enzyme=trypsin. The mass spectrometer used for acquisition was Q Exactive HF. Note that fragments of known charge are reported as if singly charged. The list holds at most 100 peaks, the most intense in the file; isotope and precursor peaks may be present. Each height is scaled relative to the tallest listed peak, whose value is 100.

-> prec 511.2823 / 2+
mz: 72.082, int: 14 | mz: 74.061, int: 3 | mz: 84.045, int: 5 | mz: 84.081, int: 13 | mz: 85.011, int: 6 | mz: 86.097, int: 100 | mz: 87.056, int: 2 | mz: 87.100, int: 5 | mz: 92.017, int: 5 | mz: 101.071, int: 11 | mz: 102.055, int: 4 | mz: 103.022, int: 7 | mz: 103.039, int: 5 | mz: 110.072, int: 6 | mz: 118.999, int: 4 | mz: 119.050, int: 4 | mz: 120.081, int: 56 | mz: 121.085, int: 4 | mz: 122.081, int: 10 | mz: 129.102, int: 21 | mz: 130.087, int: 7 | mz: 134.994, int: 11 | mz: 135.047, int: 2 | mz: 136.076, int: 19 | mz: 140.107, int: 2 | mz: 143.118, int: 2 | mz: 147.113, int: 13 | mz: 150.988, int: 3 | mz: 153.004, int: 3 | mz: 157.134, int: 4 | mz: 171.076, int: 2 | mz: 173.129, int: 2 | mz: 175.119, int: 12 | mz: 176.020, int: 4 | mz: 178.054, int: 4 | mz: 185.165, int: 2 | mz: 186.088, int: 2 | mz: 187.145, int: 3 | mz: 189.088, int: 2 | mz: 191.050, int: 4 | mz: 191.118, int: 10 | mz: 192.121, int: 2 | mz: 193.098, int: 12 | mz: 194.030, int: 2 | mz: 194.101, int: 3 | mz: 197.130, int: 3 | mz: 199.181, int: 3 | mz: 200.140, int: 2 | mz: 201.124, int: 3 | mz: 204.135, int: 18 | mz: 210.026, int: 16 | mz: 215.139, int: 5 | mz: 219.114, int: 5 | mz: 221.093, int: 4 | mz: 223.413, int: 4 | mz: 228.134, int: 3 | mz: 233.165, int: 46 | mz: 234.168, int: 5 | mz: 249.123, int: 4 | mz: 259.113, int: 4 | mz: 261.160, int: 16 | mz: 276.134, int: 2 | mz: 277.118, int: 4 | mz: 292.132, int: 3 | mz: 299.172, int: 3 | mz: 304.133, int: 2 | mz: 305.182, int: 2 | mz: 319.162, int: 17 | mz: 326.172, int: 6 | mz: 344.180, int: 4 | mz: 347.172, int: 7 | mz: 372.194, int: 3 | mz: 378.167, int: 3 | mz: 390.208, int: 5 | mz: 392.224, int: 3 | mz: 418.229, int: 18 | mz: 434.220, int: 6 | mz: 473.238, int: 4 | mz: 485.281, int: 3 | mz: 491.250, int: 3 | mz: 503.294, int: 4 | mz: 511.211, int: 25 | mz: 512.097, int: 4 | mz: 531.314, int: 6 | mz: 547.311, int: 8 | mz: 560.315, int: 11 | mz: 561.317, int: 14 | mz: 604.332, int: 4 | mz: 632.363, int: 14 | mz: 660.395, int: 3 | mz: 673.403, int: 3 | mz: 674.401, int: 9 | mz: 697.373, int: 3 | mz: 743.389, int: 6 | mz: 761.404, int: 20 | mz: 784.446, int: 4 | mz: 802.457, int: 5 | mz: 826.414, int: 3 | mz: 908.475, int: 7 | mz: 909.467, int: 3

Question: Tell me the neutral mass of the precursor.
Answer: 1020.550 Da = 2 × (m/z − 1.00728).

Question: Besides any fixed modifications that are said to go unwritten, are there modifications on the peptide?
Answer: No modification to report.

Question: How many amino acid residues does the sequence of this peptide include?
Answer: Number of residues: 9.

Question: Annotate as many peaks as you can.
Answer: y1 (147.11) | y2 (204.14) | y3 (319.16) | y4 (418.23) | y5 (531.31) | y6 (632.36) | y7 (761.40) | y8 (908.48) | b2 (261.16) | b4 (491.25) | b5 (604.33) | y1-H2O (129.10) | y1-NH3 (130.09) | y7-H2O (743.39) | b3-H2O (372.19) | b4-H2O (473.24) | a2 (233.17) | internal TI-CO (187.15) | internal TI-H2O (197.13) | internal TI (215.14) | internal FE-CO (249.12) | internal FE (277.12) | internal ETI-H2O (326.17) | internal ETI (344.18) | internal FET (378.17) | Imm-V (72.08) | Imm-T (74.06) | Imm-E-H2O (84.05) | Imm-K-NH3 (84.08) | Imm-L/I (86.10) | Imm-E (102.06) | Imm-F (120.08) | Imm-L/I iso1 (87.10) | Imm-F iso1 (121.09) | a2 iso1 (234.17)

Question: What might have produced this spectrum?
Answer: IFETIVDGK
P(correct): 0.99